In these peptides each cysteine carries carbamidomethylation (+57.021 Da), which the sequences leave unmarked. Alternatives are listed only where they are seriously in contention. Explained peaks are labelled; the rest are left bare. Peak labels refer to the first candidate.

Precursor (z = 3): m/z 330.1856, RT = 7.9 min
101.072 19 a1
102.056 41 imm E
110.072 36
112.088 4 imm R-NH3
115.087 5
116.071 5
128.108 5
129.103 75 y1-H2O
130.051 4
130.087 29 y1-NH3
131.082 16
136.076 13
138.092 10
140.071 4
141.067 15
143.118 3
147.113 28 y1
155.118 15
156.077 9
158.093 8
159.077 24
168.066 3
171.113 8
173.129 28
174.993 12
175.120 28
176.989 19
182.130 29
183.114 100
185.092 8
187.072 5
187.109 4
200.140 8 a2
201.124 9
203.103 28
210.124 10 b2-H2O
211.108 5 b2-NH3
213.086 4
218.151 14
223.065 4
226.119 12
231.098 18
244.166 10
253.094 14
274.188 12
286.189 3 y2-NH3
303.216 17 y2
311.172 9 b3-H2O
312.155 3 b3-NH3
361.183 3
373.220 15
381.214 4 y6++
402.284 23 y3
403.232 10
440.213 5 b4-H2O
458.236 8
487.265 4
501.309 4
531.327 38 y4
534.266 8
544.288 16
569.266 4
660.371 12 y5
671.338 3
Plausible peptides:
- QVTEEVRK (prob. 99%)
Theoretical neutral mass: 987.5349 Da; Precursor mass error: +0.1 ppm; Matched intensity: 35%; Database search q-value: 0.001; Protein match: Nucleoprotein TPR (TPR, P12270); Location: 981-988; Measured neutral mass: 987.535 Da

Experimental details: Sample origin: Homo sapiens. Protease for the digest: trypsin. The instrument in this experiment was Orbitrap Fusion Lumos; ions were fragmented by HCD.